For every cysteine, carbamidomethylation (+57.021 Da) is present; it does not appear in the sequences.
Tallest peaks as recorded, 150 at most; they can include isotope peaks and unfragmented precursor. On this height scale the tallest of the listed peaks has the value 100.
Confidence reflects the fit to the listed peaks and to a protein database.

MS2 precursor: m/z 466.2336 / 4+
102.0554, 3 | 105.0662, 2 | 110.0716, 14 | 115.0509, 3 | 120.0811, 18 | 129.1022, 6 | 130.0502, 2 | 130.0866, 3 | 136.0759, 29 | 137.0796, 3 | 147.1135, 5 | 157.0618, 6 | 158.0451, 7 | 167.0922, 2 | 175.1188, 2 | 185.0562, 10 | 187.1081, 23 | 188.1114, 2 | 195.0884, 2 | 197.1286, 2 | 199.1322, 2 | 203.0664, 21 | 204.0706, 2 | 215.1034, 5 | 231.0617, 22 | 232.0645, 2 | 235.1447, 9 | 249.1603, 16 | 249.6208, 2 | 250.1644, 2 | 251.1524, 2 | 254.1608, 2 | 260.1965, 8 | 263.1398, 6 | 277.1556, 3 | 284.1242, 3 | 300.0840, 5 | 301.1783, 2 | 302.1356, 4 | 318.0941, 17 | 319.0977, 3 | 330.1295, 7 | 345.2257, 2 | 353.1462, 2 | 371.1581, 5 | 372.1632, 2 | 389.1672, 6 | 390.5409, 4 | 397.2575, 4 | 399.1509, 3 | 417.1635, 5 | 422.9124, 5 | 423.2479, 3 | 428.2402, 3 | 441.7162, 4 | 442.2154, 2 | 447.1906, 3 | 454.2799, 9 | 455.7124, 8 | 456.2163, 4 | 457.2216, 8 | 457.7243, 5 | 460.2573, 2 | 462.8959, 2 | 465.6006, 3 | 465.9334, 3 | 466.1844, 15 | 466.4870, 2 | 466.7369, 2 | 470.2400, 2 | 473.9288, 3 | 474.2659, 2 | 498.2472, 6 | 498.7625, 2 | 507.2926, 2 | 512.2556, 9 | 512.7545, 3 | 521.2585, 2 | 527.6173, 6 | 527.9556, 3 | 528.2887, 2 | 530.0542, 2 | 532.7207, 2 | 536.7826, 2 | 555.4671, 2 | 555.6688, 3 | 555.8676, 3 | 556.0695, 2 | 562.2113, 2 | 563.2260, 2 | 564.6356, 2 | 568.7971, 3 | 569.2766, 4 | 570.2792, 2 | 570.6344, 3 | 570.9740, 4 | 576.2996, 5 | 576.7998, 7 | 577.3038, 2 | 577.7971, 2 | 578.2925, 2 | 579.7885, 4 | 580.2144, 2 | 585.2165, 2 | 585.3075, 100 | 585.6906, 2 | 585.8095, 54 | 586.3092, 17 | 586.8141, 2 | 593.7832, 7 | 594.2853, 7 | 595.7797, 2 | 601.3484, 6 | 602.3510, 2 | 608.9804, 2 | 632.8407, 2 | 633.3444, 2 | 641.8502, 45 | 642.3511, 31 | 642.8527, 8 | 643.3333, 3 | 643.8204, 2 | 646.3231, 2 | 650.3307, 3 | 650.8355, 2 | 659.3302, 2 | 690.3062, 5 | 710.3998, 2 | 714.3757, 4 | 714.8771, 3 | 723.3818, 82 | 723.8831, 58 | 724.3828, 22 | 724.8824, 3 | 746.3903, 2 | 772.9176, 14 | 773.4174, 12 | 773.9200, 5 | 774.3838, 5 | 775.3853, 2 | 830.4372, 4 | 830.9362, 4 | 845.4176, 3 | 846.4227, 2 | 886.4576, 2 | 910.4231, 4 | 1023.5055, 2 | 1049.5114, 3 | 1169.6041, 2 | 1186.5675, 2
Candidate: SN[+0.9840]DVYLPRDEAFGHLK 0.98
Mods: deamidation on N2
Calculated mass: 1860.9006 Da
Cleavages seen: 12 of 15
Neutral mass: 1860.905 Da
Stretches of unproven order: S1-N2, R8-E10
Fragment matches: y1 +K at 147.11; y2 +L at 260.20; y3 +H at 397.26; y3++ at 199.13; y4 +G at 454.28; y5 +F at 601.35; y5++ at 301.18; y9++ at 536.78; y10 +P at 1169.60; y10++ at 585.31; y10+++ at 390.54; y11++ +L at 641.85; y11+++ at 428.24; y12++ +Y at 723.38; y13++ +V at 772.92; y14++ +D at 830.44; b2 +SN[+0.9840] at 203.07; b3 +D at 318.09; b4 +V at 417.16; b10++ at 595.78; y1-H2O at 129.10; y1-NH3 at 130.09; y10-H2O++ at 576.30; y10-NH3++ at 576.80; y11-H2O++ at 632.84; y12-H2O++ at 714.38; b2-H2O at 185.06; b3-H2O at 300.08; b4-H2O at 399.15; b5-H2O at 562.21; a4 at 389.17; int. GH-CO at 167.09; int. DV-CO at 187.11; int. GH at 195.09; int. DV at 215.10; int. N[+0.9840]D at 231.06; int. VY-CO at 235.14; int. YL-CO at 249.16; int. HL at 251.15; int. PR at 254.16; int. VY at 263.14; int. YL at 277.16; int. N[+0.9840]DV at 330.13; immonium E at 102.06; immonium H at 110.07; immonium F at 120.08; immonium Y at 136.08; immonium Y 13C at 137.08; int. DV-CO 13C at 188.11; b2 13C at 204.07; int. N[+0.9840]D 13C at 232.06; int. YL-CO 13C at 250.16; b3 13C at 319.10; y10-NH3++ 13C at 577.30; y10++ 13C at 585.81; y10++ 13C2 at 586.31; y10++ 13C3 at 586.81; y5 13C at 602.35; y11-H2O++ 13C at 633.34; y11++ 13C at 642.35; y11++ 13C2 at 642.85; y12-H2O++ 13C at 714.88; y12++ 13C at 723.88; y12++ 13C2 at 724.38; y12++ 13C3 at 724.88; y13++ 13C at 773.42; y13++ 13C2 at 773.92; y14++ 13C at 830.94

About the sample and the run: Sample conditions: material: tempeh; extract: SDS lysate, S-Trap tryptic peptides. Digested with trypsin. Which instrument and fragmentation? Orbitrap Exploris 480 and HCD.